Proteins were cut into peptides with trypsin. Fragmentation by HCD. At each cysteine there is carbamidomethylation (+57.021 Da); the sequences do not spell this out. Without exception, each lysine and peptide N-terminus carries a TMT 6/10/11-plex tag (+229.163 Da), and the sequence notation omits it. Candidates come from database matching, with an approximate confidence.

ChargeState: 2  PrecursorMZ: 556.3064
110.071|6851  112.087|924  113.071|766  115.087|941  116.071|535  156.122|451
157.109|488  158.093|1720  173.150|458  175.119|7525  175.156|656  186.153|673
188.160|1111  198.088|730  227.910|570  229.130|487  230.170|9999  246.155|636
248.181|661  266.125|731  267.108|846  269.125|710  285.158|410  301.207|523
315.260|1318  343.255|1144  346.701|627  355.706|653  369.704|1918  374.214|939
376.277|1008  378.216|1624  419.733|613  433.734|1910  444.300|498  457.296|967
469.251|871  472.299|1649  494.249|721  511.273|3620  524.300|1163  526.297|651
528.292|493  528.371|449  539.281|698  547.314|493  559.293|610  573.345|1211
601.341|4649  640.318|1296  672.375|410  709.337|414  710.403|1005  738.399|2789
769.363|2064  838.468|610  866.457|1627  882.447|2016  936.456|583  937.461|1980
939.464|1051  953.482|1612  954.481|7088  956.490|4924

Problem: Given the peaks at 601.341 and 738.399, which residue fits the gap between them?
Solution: Between the peaks lies a gap of 137.058, matching histidine (H), for which the residue mass is 137.059.

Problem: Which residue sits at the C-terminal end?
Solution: Arginine (R)

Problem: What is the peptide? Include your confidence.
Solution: LEEHQAR (99%)

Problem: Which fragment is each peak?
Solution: 230.170 intact tag, 175.119 y1, 110.071 H immonium, 601.341 b3, 511.273 y4, 738.399 b4, 769.363 y6, 369.704 b4++, 433.734 b5++, 158.093 y1-NH3, 472.299 b2, 866.457 b5, 315.260 a1, 640.318 y5, 573.345 a3, 343.255 b1, 710.403 a4, 374.214 y3, 112.087 R-NH3 immonium, 469.251 b6++, 267.108 int EH, 266.125 int HQ, 494.249 y4-NH3, 246.155 y2, 838.468 a5, 444.300 a2, 157.109 y1-H2O, 229.130 y2-NH3